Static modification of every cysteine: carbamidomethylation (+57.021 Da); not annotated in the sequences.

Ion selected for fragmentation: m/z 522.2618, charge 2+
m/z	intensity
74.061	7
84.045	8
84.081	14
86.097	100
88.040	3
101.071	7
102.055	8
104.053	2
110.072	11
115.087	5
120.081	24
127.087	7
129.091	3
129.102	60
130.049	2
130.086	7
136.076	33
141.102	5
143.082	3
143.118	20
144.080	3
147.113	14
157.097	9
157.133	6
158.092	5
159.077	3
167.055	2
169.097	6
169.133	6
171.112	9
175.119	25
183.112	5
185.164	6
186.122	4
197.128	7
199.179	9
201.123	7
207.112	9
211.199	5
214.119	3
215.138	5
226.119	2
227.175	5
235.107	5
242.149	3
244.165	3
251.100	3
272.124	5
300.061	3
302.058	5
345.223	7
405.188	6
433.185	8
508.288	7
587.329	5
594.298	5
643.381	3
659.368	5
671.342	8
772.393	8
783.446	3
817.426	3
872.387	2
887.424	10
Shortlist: {"GVDTYYGIR": 0.99}
Mods: none | Calculated monoisotopic mass: 1042.5084 Da | Error: +0.7 ppm | Share of listed intensity explained: 52% | Measured neutral mass: 1042.509 Da | Residues whose order the peaks leave open: G1-V2, T4-Y5, G7-I8
Assigned peaks: T immonium at 74.061; L/I immonium at 86.097; D immonium at 88.040; a2 at 129.102; Y immonium at 136.076; int. GI-CO at 143.118; b2 at 157.097; y1-NH3 at 158.092; int. GI at 171.112; y1 at 175.119; b3 at 272.124; y3 at 345.223; y4 at 508.288; y6 at 772.393; y7 at 887.424

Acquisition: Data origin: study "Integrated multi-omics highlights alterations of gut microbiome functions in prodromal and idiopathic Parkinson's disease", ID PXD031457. Recorded for this sample: organism: human gut metagenome; material: feces. The enzyme used for digestion was trypsin. Note that the instrument was Q Exactive HF.